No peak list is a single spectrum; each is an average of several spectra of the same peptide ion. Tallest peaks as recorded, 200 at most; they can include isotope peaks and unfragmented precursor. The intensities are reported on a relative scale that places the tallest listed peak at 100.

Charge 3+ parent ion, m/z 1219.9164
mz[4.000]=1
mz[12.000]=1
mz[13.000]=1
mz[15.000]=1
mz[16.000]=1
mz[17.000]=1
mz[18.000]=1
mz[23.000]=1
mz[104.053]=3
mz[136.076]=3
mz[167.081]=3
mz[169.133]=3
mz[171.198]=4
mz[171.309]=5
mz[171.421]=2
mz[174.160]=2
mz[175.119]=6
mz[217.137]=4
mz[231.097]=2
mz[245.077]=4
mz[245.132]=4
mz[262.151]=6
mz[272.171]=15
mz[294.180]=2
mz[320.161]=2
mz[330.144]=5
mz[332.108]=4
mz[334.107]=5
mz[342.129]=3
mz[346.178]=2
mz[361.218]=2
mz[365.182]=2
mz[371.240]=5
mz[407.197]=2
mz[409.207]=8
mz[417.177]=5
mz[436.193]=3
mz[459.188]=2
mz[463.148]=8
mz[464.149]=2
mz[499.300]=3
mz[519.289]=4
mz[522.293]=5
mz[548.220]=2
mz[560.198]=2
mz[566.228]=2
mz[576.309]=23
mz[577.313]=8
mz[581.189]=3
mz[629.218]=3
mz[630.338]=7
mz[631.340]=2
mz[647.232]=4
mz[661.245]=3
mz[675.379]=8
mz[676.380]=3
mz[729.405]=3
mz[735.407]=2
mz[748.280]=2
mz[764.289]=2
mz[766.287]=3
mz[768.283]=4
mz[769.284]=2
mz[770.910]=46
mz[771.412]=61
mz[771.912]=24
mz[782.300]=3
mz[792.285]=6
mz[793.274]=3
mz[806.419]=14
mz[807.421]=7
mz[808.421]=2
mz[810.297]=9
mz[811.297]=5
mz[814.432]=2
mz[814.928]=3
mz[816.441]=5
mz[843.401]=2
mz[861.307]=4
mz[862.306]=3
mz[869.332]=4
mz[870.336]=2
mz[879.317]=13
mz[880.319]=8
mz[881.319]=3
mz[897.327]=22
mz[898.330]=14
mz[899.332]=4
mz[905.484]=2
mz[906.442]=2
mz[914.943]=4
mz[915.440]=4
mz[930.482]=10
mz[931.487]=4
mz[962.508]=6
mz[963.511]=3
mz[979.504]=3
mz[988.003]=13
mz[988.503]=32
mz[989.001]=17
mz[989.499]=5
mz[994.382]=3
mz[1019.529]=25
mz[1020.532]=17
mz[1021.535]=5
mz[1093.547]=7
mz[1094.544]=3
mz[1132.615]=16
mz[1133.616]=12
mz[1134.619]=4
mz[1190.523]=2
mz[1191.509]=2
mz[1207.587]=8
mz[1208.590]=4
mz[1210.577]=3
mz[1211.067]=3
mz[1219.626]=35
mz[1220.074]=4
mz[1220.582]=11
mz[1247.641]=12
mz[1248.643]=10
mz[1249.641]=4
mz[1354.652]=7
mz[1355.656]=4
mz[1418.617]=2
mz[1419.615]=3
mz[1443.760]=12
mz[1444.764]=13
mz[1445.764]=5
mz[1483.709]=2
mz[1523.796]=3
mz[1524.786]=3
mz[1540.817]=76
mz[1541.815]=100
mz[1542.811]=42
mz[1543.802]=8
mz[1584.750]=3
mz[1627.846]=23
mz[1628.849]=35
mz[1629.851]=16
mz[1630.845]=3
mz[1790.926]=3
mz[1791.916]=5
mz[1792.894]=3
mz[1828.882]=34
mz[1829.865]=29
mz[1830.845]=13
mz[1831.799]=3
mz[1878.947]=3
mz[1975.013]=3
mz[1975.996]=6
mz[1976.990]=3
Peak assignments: 175.119 -> y1; 262.151 -> y2; 361.218 -> y3; 519.289 -> y5; 576.309 -> y6; 675.379 -> y7; 806.419 -> y8; 905.484 -> y9; 962.508 -> y10; 1019.529 -> y11; 1132.615 -> y12; 1247.641 -> y13; 1443.760 -> y15; 1540.817 -> y16; 770.910 -> y16 2+; 1627.846 -> y17; 814.432 -> y17 2+; 1790.926 -> y18; 988.003 -> y20 2+; 1523.796 -> y16-NH3; 294.180 -> int(PPV); 332.108 -> int(SDE); 342.129 -> int(DEP); 409.207 -> int(PPVD); 522.293 -> int(PPVDI); 104.053 -> Imm-M; 136.076 -> Imm-Y; 577.313 -> y6 iso1; 676.380 -> y7 iso1; 771.412 -> y16 2+ iso1; 771.912 -> y16 2+ iso2; 807.421 -> y8 iso1; 808.421 -> y8 iso2; 814.928 -> y17 2+ iso1; 963.511 -> y10 iso1; 1020.532 -> y11 iso1; 1021.535 -> y11 iso2; 1133.616 -> y12 iso1; 1134.619 -> y12 iso2; 1248.643 -> y13 iso1; 1249.641 -> y13 iso2; 1444.764 -> y15 iso1; 1445.764 -> y15 iso2; 1524.786 -> y16-NH3 iso1; 1541.815 -> y16 iso1; 1542.811 -> y16 iso2; 1543.802 -> y16 iso3; 1628.849 -> y17 iso1; 1629.851 -> y17 iso2; 1630.845 -> y17 iso3; 1791.916 -> y18 iso1; 1792.894 -> y18 iso2
Candidates, best first:
- LSLDPYM[Oxidation]RGRM[Oxidation]SDEPSYSPPVDIGGVMVGGTVSR, 99%
Elemental formula: C155H249N43O53S3 | Calculated mass: 3656.7273 Da | Cleavages seen: 17 of 33 | Residues the ladder does not order: L1-E14, P15-S16, P20-V21, G30-T31

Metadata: This one is from Escherichia coli. Fragmentation was done with HCD.